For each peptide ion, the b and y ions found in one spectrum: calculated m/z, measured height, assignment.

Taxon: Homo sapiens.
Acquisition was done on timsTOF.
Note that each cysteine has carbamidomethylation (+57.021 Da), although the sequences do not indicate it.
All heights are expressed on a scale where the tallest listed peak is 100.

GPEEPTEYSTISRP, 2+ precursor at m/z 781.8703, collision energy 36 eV
peak(284.124, 72) <b(3)>; peak(359.204, 52) <y(3)>; peak(413.167, 23) <b(4)>; peak(472.288, 19) <y(4)>; peak(573.336, 42) <y(5)>; peak(611.267, 54) <b(6)>; peak(660.367, 100) <y(6)>; peak(740.310, 26) <b(7)>; peak(823.431, 66) <y(7)>; peak(903.373, 46) <b(8)>
peak(952.473, 32) <y(8)>; peak(990.405, 68) <b(9)>; peak(1053.521, 24) <y(9)>; peak(1150.574, 41) <y(10)>

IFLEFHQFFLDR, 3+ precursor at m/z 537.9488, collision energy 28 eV
peak(481.746, 100) <y(7) 2+>; peak(550.298, 50) <y(4)>; peak(619.801, 96) <y(9) 2+>; peak(676.343, 93) <y(10) 2+>; peak(697.367, 52) <y(5)>; peak(749.878, 90) <y(11) 2+>; peak(825.425, 78) <y(6)>; peak(962.484, 30) <y(7)>; peak(1238.595, 90) <y(9)>

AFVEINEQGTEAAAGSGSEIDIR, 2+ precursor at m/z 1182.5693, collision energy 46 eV
peak(403.230, 30) <y(3)>; peak(447.224, 77) <b(4)>; peak(516.314, 66) <y(4)>; peak(560.308, 46) <b(5)>; peak(645.357, 30) <y(5)>; peak(674.351, 36) <b(6)>; peak(732.389, 51) <y(6)>; peak(789.410, 48) <y(7)>; peak(803.393, 100) <b(7)>; peak(931.452, 51) <b(8)>
peak(933.464, 57) <y(9)>; peak(1004.501, 60) <y(10)>; peak(1075.538, 30) <y(11)>; peak(1146.575, 43) <y(12)>; peak(1218.564, 42) <b(11)>; peak(1275.618, 34) <y(13)>; peak(1376.665, 26) <y(14)>; peak(1433.687, 26) <y(15)>; peak(1488.697, 29) <b(15)>

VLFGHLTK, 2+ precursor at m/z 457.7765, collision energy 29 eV
peak(213.160, 12) <b(2)>; peak(248.160, 10) <y(2)>; peak(361.245, 19) <y(3)>; peak(417.250, 8) <b(4)>; peak(498.303, 8) <y(4)>; peak(554.309, 6) <b(5)>; peak(555.325, 25) <y(5)>; peak(667.393, 8) <b(6)>; peak(702.393, 100) <y(6)>; peak(815.477, 35) <y(7)>

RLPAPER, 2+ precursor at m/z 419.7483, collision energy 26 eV
peak(270.192, 30) <b(2)>; peak(304.162, 38) <y(2)>; peak(367.245, 39) <b(3)>; peak(401.214, 37) <y(3)>; peak(472.251, 20) <y(4)>; peak(535.335, 10) <b(5)>; peak(569.304, 100) <y(5)>; peak(664.378, 24) <b(6)>; peak(682.388, 12) <y(6)>

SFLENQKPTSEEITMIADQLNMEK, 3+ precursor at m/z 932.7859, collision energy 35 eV
peak(276.155, 50) <y(2)>; peak(348.192, 32) <b(3)>; peak(407.196, 68) <y(3)>; peak(477.234, 36) <b(4)>; peak(521.239, 63) <y(4)>; peak(531.268, 78) <y(9) 2+>; peak(591.277, 28) <b(5)>; peak(596.789, 77) <y(10) 2+>; peak(631.307, 75) <b(11) 2+>; peak(634.323, 22) <y(5)>
peak(647.312, 64) <y(11) 2+>; peak(695.828, 34) <b(12) 2+>; peak(719.336, 54) <b(6)>; peak(752.370, 100) <b(13) 2+>; peak(762.381, 47) <y(6)>; peak(802.894, 97) <b(14) 2+>; peak(847.431, 36) <b(7)>; peak(868.414, 58) <b(15) 2+>; peak(876.413, 25) <y(15) 2+>; peak(877.408, 29) <y(7)>
peak(924.956, 56) <b(16) 2+>; peak(948.445, 40) <y(8)>; peak(960.475, 31) <b(17) 2+>; peak(975.463, 49) <y(17) 2+>; peak(1017.988, 60) <b(18) 2+>; peak(1039.511, 42) <y(18) 2+>; peak(1061.530, 54) <y(9)>; peak(1082.017, 69) <b(19) 2+>; peak(1103.540, 37) <y(19) 2+>; peak(1132.563, 31) <b(10)>
peak(1138.559, 25) <b(20) 2+>; peak(1192.570, 28) <y(10)>; peak(1195.581, 90) <b(21) 2+>; peak(1261.101, 63) <b(22) 2+>; peak(1261.606, 77) <b(11)>; peak(1293.618, 44) <y(11)>; peak(1325.622, 40) <b(23) 2+>; peak(1390.649, 32) <b(12)>; peak(1406.702, 45) <y(12)>; peak(1503.733, 29) <b(13)>

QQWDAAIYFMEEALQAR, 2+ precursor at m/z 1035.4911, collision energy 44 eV
peak(257.124, 67) <b(2)>; peak(443.204, 67) <b(3)>; peak(487.299, 58) <y(4)>; peak(558.231, 97) <b(4)>; peak(558.336, 100) <y(5)>; peak(629.268, 80) <b(5)>; peak(687.378, 30) <y(6)>; peak(700.305, 51) <b(6)>; peak(816.421, 38) <y(7)>; peak(947.461, 44) <y(8)>
peak(976.452, 32) <b(8)>; peak(1094.530, 51) <y(9)>; peak(1257.593, 48) <y(10)>; peak(1370.677, 61) <y(11)>; peak(1441.714, 48) <y(12)>

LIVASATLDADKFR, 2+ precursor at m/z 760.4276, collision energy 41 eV
peak(227.175, 94) <b(2)>; peak(326.244, 83) <b(3)>; peak(397.281, 29) <b(4)>; peak(450.282, 70) <y(3)>; peak(484.313, 85) <b(5)>; peak(565.309, 25) <y(4)>; peak(636.346, 69) <y(5)>; peak(751.373, 100) <y(6)>; peak(864.457, 57) <y(7)>; peak(884.509, 74) <b(9)>
peak(965.505, 40) <y(8)>; peak(1036.542, 79) <y(9)>; peak(1123.574, 42) <y(10)>; peak(1194.611, 60) <y(11)>; peak(1198.668, 46) <b(12)>; peak(1293.680, 50) <y(12)>